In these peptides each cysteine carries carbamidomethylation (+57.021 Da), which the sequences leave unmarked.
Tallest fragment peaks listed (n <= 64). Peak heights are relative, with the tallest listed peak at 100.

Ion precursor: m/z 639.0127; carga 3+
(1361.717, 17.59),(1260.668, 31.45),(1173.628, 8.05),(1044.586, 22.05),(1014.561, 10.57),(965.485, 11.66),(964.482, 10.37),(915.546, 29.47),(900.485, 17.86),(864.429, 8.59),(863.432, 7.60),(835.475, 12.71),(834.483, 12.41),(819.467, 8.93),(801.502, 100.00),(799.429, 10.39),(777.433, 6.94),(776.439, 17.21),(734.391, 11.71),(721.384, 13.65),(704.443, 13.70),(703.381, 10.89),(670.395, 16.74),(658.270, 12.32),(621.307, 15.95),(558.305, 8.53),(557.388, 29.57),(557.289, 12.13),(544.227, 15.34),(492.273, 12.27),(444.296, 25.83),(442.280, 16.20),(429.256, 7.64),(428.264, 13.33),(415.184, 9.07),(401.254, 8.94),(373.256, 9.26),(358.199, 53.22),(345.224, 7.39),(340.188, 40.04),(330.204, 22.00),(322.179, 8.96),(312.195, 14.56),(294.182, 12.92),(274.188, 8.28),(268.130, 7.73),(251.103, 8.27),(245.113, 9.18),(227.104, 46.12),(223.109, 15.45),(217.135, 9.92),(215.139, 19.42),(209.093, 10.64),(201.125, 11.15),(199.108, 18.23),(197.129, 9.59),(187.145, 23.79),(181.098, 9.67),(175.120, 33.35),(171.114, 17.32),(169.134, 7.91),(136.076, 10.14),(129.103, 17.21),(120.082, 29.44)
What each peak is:
mz,ion
175.12,y1 +R
274.19,y2 +V
373.26,y3 +V
444.30,y4 +A
557.39,y5 +L
704.44,y6 +F
801.50,y7 +P
401.25,y7(2+)
915.55,y8 +N
1044.59,y9 +E
1173.63,y10 +E
1260.67,y11 +S
1361.72,y12 +T
245.11,b2 +[Acetyl]-TT
358.20,b3 +I
721.38,y13-NH3(2+)
227.10,b2-H2O
340.19,b3-H2O
330.20,a3
169.13,internal-VP-CO
171.11,internal-AV
181.10,internal-PT-H2O
187.15,internal-TI-CO
197.13,internal-VP
199.11,internal-PT
215.14,internal-TI
415.18,internal-PTSE
544.23,internal-PTSEE
658.27,internal-PTSEEN
120.08,F immonium
First choice: [Acetyl]-TTIVPTSEENPFLAVVR
P(correct): 0.99
Chemical formula: C86H139N21O28; Monoisotopic mass: 1914.0098 Da; Matched intensity: 64%; Bonds covered: 14 of 16; Measured neutral mass: 1914.016 Da

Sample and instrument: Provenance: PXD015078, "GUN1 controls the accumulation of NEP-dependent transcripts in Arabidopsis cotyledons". Sampled organism(s): Arabidopsis thaliana. Sample conditions: strain: Col-0; genotype: wild type; material: seedlings (cotyledons); treatment: none (no lincomycin); time: 6 days after sowing; extract: soluble protein fraction. Proteolysis was carried out with trypsin. Instrument used: Q Exactive.